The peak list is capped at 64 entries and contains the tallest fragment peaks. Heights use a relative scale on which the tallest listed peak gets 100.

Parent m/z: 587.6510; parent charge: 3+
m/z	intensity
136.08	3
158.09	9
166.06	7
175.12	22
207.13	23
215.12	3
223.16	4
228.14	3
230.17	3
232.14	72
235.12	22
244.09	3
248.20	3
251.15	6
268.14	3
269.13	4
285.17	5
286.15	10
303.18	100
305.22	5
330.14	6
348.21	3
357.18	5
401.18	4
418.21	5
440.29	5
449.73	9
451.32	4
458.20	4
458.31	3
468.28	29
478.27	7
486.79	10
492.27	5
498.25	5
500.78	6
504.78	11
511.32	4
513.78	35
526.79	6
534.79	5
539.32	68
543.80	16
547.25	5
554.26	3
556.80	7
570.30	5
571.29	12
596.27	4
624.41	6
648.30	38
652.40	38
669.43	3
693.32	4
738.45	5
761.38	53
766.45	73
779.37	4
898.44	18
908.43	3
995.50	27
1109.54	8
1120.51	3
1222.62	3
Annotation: imm Y (136.08), y(1)-NH3 (158.09), y(1) (175.12), int. PH-CO (207.13), int. HL-CO (223.16), int. IN (228.14), int. PH (235.12), int. DQ (244.09), int. HL (251.15), y(2)-H2O (285.17), y(2)-NH3 (286.15), y(2) (303.18), intact tag (305.22), int. PHL (348.21), y(3)-NH3 (401.18), y(3) (418.21), a(1) (440.29), y(7)(2+) (449.73), b(1) (468.28), b(6)-NH3(2+) (492.27), y(8)(2+) (498.25), b(6)(2+) (500.78), a(2) (511.32), b(2) (539.32), y(4) (547.25), a(3) (624.41), y(5) (648.30), b(3) (652.40), int. PHLTED (693.32), a(4) (738.45), y(6) (761.38), b(4) (766.45), y(7) (898.44), y(8) (995.50), y(9) (1109.54), y(10) (1222.62)
Match: (tmtpro)-YAINPHLTEDQR, probability 99%
Modifications: a TMTpro tag on the N-terminus; Calculated monoisotopic mass: 1759.9178 Da; Explained intensity: 72%; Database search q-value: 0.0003

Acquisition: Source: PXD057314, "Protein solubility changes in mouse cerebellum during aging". The sample under study is from Mus musculus. The sample: run type: fraction series; material: cerebellum; fraction: 64. Digestion of the proteins employed trypsin. The instrument was Orbitrap Exploris 480, and the fragmentation method was HCD.